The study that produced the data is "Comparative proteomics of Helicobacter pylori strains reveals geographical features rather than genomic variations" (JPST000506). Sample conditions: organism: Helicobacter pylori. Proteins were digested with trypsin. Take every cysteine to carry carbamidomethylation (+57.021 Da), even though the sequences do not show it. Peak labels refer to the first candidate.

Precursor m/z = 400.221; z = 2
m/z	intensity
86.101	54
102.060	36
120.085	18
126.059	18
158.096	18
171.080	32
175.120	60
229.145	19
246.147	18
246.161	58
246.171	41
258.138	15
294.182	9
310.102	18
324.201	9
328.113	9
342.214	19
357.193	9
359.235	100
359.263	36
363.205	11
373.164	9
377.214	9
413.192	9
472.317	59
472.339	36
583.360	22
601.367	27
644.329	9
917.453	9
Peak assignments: y(1) (175.12) | y(2) (246.16) | y(3) (359.24) | y(4) (472.32) | y(5) (601.37) | b(3) (328.11) | y(1)-NH3 (158.10) | y(3)-NH3 (342.21) | y(5)-H2O (583.36) | b(3)-H2O (310.10)
Matches:
* [-17.0265]-QSELLAR | 0.99
Modifications: cyclisation to pyroglutamate on the N-terminus; Chemical formula: C34H58N10O12; Calculated monoisotopic mass: 798.4236 Da; Explained intensity: 49%; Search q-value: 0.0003; Measured neutral mass: 798.427 Da